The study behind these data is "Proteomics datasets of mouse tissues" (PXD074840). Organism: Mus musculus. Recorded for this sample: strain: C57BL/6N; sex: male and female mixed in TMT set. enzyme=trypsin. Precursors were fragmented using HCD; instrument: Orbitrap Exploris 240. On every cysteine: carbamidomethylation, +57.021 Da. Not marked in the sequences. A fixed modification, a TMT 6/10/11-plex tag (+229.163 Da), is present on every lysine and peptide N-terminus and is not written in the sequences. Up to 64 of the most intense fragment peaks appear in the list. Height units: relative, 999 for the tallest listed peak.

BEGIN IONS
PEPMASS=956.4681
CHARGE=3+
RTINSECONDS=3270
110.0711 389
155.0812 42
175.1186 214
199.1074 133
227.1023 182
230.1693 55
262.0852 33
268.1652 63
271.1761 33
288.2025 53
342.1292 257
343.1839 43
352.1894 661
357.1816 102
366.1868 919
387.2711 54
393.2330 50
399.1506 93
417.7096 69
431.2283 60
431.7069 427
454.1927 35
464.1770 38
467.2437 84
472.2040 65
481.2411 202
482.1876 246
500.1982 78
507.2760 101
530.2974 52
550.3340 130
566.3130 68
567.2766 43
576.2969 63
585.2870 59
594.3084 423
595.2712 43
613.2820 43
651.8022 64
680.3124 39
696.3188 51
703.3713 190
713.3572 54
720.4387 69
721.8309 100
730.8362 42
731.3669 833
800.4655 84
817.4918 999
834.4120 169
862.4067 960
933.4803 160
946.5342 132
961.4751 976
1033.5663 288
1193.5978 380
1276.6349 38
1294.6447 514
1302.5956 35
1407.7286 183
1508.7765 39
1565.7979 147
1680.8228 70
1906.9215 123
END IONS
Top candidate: YNSHMVPEDGTLTCSEPGIYVLR
Confidence: 0.99
Modified residues: only the fixed ones
Monoisotopic mass: 2866.3833 Da
Precursor error: -0.3 ppm
Intensity explained: 89%
Bonds covered: 20 of 22
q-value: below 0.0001
From protein: SEC14-like protein 2 (Sec14l2, Q99J08)
Protein's organism: Mus musculus
Precursor neutral mass: 2866.382 Da
Identified fragments: 110.07 is imm. H | 155.08 is internal PG | 175.12 is y1 | 199.11 is internal PE-CO | 227.10 is internal PE | 230.17 is tag ion | 262.09 is internal TC | 268.17 is internal PGI | 271.18 is y2-NH3 | 288.20 is y2 | 342.13 is internal PED | 357.18 is b4-H2O²⁺ | 366.19 is b4²⁺ | 387.27 is y3 | 393.23 is b1 | 399.15 is internal PEDG | 431.23 is internal PGIY | 431.71 is b5²⁺ | 481.24 is b6²⁺ | 500.20 is internal PEDGT | 507.28 is b2 | 530.30 is internal PGIYV | 550.33 is y4 | 566.31 is a3 | 576.30 is b3-H2O | 585.29 is b8-H2O²⁺ | 594.31 is b3 | 613.28 is internal PEDGTL | 651.80 is b9²⁺ | 680.31 is b10²⁺ | 703.37 is a4 | 713.36 is b4-H2O | 720.44 is y6 | 721.83 is b11-H2O²⁺ | 730.84 is b11²⁺ | 731.37 is b4 | 800.47 is y7-NH3 | 817.49 is y7 | 834.41 is a5 | 862.41 is b5 | 933.48 is a6 | 946.53 is y8 | 961.48 is b6 | 1033.57 is y9 | 1193.60 is y10 | 1276.63 is y11-H2O | 1294.64 is y11 | 1302.60 is b9 | 1407.73 is y12 | 1508.78 is y13 | 1565.80 is y14 | 1680.82 is y15 | 1906.92 is y17